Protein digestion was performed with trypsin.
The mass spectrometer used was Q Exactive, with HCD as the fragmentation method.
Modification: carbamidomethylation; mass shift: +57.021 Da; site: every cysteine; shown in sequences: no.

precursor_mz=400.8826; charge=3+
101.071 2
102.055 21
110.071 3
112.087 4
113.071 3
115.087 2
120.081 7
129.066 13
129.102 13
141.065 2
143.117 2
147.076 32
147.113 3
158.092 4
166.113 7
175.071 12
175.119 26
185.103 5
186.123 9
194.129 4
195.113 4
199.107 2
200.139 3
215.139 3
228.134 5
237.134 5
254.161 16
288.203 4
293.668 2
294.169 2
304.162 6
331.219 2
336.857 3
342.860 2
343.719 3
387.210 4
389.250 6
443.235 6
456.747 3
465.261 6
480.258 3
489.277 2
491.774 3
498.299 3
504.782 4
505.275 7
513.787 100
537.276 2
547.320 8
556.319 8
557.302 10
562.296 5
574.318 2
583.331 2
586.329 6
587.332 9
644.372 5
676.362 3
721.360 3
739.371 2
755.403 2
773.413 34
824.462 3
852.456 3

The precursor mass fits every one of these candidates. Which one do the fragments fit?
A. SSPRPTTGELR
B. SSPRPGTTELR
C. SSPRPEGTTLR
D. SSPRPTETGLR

C, that is, SSPRPEGTTLR. The b and y ion matches total 9 for A, 9 for B, 11 for C and 9 for D.

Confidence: 0.99
What each peak is: 513.79: y9(2+), 773.41: y7, 147.08: a2, 175.12: y1, 102.06: imm E, 254.16: int PR, 175.07: b2, 557.30: y10(2+), 186.12: y3-H2O(2+), 547.32: y5, 505.28: y9-NH3(2+), 465.26: y8(2+), 389.25: y3, 504.78: y9-H2O(2+), 112.09: imm R-NH3, 288.20: y2, 158.09: y1-NH3, 387.21: y7(2+), 456.75: y8-NH3(2+), 480.26: int PRPE, 215.14: int TL, 676.36: y6, 537.28: int PRPEG, 755.40: y7-H2O, 342.86: y9(3+)